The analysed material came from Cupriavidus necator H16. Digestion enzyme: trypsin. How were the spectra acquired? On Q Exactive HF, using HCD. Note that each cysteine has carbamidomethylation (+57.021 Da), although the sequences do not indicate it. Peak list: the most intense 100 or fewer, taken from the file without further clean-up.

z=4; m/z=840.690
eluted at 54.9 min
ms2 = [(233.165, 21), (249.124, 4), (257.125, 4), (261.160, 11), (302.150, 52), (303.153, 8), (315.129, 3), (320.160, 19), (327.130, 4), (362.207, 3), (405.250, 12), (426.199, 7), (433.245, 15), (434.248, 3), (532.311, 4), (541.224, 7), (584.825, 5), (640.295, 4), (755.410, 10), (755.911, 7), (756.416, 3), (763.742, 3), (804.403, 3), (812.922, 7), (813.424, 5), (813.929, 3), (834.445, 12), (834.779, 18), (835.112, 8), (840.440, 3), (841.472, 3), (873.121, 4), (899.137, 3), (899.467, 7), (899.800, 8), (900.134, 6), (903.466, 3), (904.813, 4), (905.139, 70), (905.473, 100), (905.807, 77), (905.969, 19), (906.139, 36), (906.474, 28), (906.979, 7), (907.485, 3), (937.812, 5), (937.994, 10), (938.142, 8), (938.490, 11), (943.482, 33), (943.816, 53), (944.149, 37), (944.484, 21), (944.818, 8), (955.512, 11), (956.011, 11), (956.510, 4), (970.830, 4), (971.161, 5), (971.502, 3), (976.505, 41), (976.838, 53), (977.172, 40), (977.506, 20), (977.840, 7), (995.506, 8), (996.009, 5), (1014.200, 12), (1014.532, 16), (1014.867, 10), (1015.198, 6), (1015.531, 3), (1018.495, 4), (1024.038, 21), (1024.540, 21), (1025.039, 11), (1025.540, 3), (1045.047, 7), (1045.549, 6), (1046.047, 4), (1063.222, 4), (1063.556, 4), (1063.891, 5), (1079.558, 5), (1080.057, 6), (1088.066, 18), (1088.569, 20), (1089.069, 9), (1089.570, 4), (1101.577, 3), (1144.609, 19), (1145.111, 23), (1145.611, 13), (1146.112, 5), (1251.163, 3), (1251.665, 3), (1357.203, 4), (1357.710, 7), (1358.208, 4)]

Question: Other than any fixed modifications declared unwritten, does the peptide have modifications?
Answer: Yes, it is modified: deamidation on N17.

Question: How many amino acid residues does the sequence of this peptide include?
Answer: 30 residues in total.

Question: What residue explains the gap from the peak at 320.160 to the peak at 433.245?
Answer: The two peaks differ by 113.085; this matches leucine or isoleucine (L/I), residue mass 113.084.

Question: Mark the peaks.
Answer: 584.825: y10++, 755.410: y13++, 812.922: y14++, 955.512: y17++, 1024.038: y18++, 1088.066: y19++, 1144.609: y20++, 1251.163: y22++, 834.445: y22+++, 1357.203: y24++, 905.139: y24+++, 943.482: y25+++, 976.505: y26+++, 1014.200: y27+++, 1063.222: y28+++, 320.160: b3, 433.245: b4, 532.311: b5, 804.403: y14-NH3++, 1079.558: y19-NH3++, 302.150: b3-H2O, 405.250: a4, 233.165: int(FI-CO), 249.124: int(TF), 261.160: int(FI), 327.130: int(PDN), 362.207: int(TFI), 426.199: int(PDNV), 303.153: b3-H2O isotope, 434.248: b4 isotope, 755.911: y13++ isotope, 756.416: y13++ 2nd isotope, 813.424: y14++ isotope, 813.929: y14++ 2nd isotope, 834.779: y22+++ isotope, 835.112: y22+++ 2nd isotope, 905.473: y24+++ isotope, 905.807: y24+++ 2nd isotope, 906.139: y24+++ 3rd isotope, 943.816: y25+++ isotope, 944.149: y25+++ 2nd isotope, 944.484: y25+++ 3rd isotope, 956.011: y17++ isotope, 956.510: y17++ 2nd isotope, 976.838: y26+++ isotope, 977.172: y26+++ 2nd isotope, 977.506: y26+++ 3rd isotope, 1014.532: y27+++ isotope, 1014.867: y27+++ 2nd isotope, 1015.198: y27+++ 3rd isotope, 1024.540: y18++ isotope, 1025.039: y18++ 2nd isotope, 1025.540: y18++ 3rd isotope, 1063.556: y28+++ isotope, 1063.891: y28+++ 2nd isotope, 1080.057: y19-NH3++ isotope, 1088.569: y19++ isotope, 1089.069: y19++ 2nd isotope, 1089.570: y19++ 3rd isotope, 1145.111: y20++ isotope, 1145.611: y20++ 2nd isotope, 1146.112: y20++ 3rd isotope, 1251.665: y22++ isotope, 1357.710: y24++ isotope, 1358.208: y24++ 2nd isotope

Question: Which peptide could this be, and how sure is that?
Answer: ATFIVDPDNVIQHVSVN[Deamidated]NLNVGRNPEEVLR
Probability: 98%

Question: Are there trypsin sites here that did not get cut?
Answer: Yes, 1: after R23.

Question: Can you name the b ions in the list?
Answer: b3, b4 and b5.

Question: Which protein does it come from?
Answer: Alkyl hydroperoxide reductase C (H16_A1460, Q0KBM6), residues 131 to 160.

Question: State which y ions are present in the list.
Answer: y10, y13, y14, y17, y18, y19, y20, y22, y24, y25, y26, y27 and y28.